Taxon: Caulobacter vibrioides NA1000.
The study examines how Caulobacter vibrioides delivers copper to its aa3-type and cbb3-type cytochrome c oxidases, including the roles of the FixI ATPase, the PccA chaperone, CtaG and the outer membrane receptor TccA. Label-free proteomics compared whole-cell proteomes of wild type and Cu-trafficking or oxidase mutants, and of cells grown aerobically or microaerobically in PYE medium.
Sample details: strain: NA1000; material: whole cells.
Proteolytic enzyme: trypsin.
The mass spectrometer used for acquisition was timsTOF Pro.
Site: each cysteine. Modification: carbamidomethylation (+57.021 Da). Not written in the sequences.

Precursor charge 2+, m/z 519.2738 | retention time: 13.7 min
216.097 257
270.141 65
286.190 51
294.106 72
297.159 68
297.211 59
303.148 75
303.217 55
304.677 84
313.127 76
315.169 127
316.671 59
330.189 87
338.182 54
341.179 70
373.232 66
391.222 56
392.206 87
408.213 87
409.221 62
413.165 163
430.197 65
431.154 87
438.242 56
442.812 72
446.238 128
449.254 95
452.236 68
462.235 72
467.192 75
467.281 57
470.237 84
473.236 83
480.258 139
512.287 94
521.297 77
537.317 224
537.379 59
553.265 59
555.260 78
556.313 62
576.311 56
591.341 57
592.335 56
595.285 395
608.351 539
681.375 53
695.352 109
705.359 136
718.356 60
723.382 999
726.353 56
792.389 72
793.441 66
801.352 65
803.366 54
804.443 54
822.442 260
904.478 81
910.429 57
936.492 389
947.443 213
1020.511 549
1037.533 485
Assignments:
303.217,y2 +RK
537.317,y4 +AY
608.351,y5 +A
304.677,y5^2+
723.382,y6 +D
822.442,y7 +V
936.492,y8 +N
216.097,b2 +TN
315.169,b3 +V
430.197,b4 +D
286.190,y2-NH3
449.254,y3-NH3
705.359,y6-H2O
804.443,y7-H2O
297.159,b3-H2O
413.165,b4-NH3
Top hit: TNVDAAYRK
ID confidence: confident
Alternatives: none close
Formula: C44H72N14O15 | Calculated mass: 1036.5302 Da | Intensity explained: 43% | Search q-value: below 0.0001 | From protein: Beta-lactamase family protein (CCNA_03294, A0A0H3CB89) | Residues: 146-154 | Precursor neutral mass: 1036.533 Da | Order taken from the database: A6-Y7, R8-K9